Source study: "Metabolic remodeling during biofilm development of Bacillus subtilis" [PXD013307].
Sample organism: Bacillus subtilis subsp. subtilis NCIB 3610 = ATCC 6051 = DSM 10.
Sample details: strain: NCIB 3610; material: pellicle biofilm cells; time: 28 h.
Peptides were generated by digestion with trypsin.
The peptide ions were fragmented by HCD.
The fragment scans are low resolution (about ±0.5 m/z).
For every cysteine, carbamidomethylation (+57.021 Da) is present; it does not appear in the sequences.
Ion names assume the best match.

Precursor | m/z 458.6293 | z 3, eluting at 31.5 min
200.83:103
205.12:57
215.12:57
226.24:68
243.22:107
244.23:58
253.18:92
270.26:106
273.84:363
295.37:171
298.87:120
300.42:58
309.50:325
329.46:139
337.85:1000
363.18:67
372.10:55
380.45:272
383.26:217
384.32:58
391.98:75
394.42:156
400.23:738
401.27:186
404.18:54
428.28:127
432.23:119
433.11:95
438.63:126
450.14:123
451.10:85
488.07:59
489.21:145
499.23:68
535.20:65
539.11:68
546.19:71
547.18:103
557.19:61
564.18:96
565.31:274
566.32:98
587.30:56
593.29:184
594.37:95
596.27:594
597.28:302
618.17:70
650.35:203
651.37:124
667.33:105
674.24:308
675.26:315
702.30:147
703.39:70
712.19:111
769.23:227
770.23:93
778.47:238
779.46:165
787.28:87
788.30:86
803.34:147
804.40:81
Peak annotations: 400.23 (y4+), 499.23 (y5+), 596.27 (y6+), 270.26 (b2+), 383.26 (b3+), 593.29 (b5+), 650.35 (b6+), 778.47 (b7+), 298.87 (y6++ or y9+++), 565.31 (a5+ or b11++), 384.32 (b3+ M+1), 401.27 (y4+ M+1), 594.37 (b5+ M+1), 597.28 (y6+ M+1)
ID: LRIPIGKPVPGAR, toss-up; or LRLPIGKPVPGAR, toss-up
Neutral mass: 1372.866 Da